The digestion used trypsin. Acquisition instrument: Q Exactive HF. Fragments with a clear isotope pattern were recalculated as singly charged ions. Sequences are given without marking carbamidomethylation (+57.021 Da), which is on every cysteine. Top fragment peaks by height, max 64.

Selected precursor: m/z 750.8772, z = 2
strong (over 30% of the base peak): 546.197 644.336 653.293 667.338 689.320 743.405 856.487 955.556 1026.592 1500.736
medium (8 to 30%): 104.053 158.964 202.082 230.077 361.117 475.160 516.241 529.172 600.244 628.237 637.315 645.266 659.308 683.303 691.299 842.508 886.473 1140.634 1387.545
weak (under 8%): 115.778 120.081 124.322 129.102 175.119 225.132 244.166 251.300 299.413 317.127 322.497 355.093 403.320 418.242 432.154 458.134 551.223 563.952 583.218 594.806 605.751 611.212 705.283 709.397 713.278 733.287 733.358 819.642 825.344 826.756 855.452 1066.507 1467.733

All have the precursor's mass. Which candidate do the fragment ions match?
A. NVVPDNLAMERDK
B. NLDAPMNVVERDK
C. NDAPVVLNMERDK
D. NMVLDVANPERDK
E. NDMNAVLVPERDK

E: NDMNAVLVPERDK. Matched b and y ions per candidate: 1 for A, 2 for B, 3 for C, 2 for D and 12 for E.

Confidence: 0.99
Fragment annotation:
- y7, 856.487
- y5, 644.336
- y6, 743.405
- y8, 955.556
- b5, 546.197
- y9, 1026.592
- y10, 1140.634
- b2, 230.077
- b3, 361.117
- b5-NH3, 529.172
- b4, 475.160
- b6-NH3, 628.237
- b6, 645.266
- imm. M, 104.053
- a2, 202.082
- y1-H2O, 129.102
- internal MNA, 317.127
- y3, 418.242
- internal DMNA, 432.154
- b4-NH3, 458.134